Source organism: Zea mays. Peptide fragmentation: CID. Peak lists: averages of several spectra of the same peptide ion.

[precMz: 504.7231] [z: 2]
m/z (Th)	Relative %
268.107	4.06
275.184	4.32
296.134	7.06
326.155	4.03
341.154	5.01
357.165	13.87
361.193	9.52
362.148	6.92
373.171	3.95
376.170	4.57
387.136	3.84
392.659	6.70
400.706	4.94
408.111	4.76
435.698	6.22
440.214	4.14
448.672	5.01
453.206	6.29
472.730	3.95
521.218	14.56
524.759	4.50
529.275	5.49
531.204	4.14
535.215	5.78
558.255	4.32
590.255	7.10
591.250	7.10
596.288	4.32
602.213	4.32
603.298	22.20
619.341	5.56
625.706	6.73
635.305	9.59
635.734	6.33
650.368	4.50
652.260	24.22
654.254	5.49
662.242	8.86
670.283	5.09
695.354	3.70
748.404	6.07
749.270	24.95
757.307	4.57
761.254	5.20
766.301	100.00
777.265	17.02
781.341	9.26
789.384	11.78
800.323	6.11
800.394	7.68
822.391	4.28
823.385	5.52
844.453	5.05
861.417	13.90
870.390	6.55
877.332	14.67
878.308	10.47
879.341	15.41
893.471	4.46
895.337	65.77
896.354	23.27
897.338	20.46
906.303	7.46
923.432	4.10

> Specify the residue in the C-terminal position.
Arginine, i.e. R.

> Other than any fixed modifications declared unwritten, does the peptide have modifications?
Yes. On the peptide: carbamidomethylation on C5.

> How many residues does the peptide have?
7 residues.

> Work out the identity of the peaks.
357.165 b3
361.193 y2
521.218 y3
652.260 y4
749.270 y5-NH3
766.301 y5
877.332 y6-H2O
878.308 y6-NH3
895.337 y6
896.354 y6 13C

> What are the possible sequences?
LENMC(cam)WR
Confidence: very strong, 99%

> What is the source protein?
Sucrose-phosphate synthase (SPS, P31927), residues 88 to 94.

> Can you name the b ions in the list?
b3.

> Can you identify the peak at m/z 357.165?
The peak at m/z 357.165 comes from b3, that is, the first 3 residues (LEN), charge 1+.